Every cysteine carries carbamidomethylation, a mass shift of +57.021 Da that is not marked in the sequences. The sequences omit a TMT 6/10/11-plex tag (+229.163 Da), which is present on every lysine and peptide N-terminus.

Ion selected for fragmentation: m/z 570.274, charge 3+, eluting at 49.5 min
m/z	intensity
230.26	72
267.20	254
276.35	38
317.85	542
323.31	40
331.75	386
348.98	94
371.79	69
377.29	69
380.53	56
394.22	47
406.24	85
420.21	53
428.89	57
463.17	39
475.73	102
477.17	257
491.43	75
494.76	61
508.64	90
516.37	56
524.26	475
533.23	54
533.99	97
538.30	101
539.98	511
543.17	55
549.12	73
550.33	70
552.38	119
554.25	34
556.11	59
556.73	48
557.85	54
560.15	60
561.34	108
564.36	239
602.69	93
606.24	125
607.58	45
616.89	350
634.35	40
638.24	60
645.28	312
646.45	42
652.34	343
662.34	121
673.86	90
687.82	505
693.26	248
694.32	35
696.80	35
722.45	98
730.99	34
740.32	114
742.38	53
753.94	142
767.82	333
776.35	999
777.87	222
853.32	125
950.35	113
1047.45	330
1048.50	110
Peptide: FREPPCSEAACR - 0.99
Elemental formula: C68[13C]4H114N21[15N]O22S2
Monoisotopic mass: 1707.8024 Da
Bond coverage: 11 of 11
Neutral mass: 1707.800 Da
Fragment assignments: 267.20 [b2²⁺], 331.75 [b3²⁺], 377.29 [b1], 406.24 [y3], 428.89 [b5²⁺], 475.73 [y8²⁺], 477.17 [y4], 508.64 [b6²⁺], 516.37 [b2-NH3], 524.26 [y9²⁺], 533.23 [b2], 552.38 [b7²⁺], 564.36 [prec-H2O³⁺], 606.24 [y5], 616.89 [b8²⁺], 634.35 [a3], 645.28 [b3-NH3], 646.45 [b3-NH3 iso1], 652.34 [b9²⁺], 662.34 [b3], 687.82 [b10²⁺], 693.26 [y6], 694.32 [y6 iso1], 742.38 [b4-NH3], 767.82 [b11²⁺], 853.32 [y7], 950.35 [y8], 1047.45 [y9], 1048.50 [y9 iso1]

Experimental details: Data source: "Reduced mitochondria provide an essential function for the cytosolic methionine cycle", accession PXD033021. Sample source (organism): Paratrimastix pyriformis. Recorded for this sample: material: cells; tmt channels: differential centrifugation subcellular fractions (LOPIT). Enzyme: trypsin. Spectra were acquired by CID fragmentation; the instrument was Orbitrap Fusion. Expect fragment mass errors of up to 0.5 m/z.